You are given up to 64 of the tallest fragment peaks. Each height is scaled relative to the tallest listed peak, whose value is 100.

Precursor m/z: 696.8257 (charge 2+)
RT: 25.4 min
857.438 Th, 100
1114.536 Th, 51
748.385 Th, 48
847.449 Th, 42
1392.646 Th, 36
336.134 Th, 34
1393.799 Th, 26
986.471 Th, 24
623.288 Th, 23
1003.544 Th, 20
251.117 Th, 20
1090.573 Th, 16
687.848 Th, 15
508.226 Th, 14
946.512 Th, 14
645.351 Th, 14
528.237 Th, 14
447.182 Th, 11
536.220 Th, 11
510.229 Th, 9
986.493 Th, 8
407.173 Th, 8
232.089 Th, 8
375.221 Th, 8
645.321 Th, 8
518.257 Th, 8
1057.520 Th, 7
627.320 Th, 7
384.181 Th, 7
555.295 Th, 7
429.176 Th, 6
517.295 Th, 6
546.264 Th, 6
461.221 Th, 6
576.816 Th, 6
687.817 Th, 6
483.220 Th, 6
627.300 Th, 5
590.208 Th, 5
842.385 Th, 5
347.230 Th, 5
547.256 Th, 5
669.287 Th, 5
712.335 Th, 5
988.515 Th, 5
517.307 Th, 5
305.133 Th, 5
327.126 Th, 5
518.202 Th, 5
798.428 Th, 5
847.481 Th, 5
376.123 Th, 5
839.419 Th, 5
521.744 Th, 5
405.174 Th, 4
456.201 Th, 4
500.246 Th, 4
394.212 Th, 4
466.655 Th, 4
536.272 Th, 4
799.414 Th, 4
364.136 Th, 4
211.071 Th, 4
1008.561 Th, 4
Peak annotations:
  375.221 y3 +IDK
  517.295 y5 +AA
  645.351 y6 +Q
  857.438 y8 +PD
  986.471 y9 +E
  1057.520 y10 +A
  1114.536 y11 +G
  623.288 y12++ +M
  336.134 b3 +FMG
  407.173 b4 +A
  536.220 b5 +E
  839.419 y8-H2O
  518.202 b5-H2O
  251.117 a2
  687.817 p-H2O++
  1392.646 p
  483.220 internal-PDQAA
ID: FMGAEPDQAAIDK [confident]
Bond coverage: 8 of 12
Source protein: Glutathione S-transferase (CCNA_02167, A0A0H3C9Q2)
Precursor neutral mass: 1391.637 Da
Likely also present: SGSASGVVGSAADSLK (2+, m/z 696.85): b3 232.089, y3 347.230, b6 447.182, b8 645.321, y9 847.449, y10 946.512, y12 1090.573

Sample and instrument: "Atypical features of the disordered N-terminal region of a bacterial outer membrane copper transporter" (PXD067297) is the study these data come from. Sampled organism(s): Caulobacter vibrioides NA1000. Recorded for this sample: strain: NA1000; medium: PYE. The proteins had been digested by trypsin. The instrument was timsTOF Pro.